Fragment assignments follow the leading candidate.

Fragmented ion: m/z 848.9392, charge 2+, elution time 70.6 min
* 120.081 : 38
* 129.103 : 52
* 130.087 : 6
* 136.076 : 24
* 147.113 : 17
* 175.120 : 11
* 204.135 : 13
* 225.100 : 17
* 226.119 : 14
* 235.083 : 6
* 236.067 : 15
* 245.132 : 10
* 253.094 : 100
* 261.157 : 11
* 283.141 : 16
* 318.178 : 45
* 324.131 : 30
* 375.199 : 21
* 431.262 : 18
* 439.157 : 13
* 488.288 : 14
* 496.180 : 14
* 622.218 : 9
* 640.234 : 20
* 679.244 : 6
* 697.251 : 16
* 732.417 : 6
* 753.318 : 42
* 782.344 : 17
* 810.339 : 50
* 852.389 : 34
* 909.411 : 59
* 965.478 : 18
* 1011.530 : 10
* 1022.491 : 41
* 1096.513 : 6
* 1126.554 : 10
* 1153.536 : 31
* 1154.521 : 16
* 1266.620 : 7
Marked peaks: 147.113 (y1 +K), 261.157 (y2 +N), 318.178 (y3 +G), 431.262 (y4 +I), 732.417 (y6 +M[+57.0215]L), 253.094 (b2 +DH), 324.131 (b3 +A), 439.157 (b4 +D), 640.234 (b6 +SN), 753.318 (b7 +I), 852.389 (b8 +V), 965.478 (b9 +I), 1153.536 (b10 +M[+57.0215]), 1266.620 (b11 +L), 129.103 (y1-H2O), 130.087 (y1-NH3), 235.083 (b2-H2O), 622.218 (b6-H2O), 225.100 (a2)
Rank 1: DHADSNIVIM[+57.0215]LIGNK
Match probability: 55%
Could also be: DHAD[+57.0215]SNIVIMLIGNK - 15%
Precursor neutral mass: 1695.864 Da

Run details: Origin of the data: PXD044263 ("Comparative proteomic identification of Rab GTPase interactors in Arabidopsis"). The sample was obtained from Arabidopsis thaliana. Conditions of this sample: strain: Col-0; material: roots; treatment: naphthyl acetic acid; dose: 5 µM; time: 3 days after treatment (17 days growth); medium: 0.3x Murashige and Skoog, 1% sucrose, liquid; extract: anti-GFP co-immunoprecipitation of crosslinked microsomes. Enzymatic digestion was performed using trypsin. What were the spectra measured on? Q Exactive.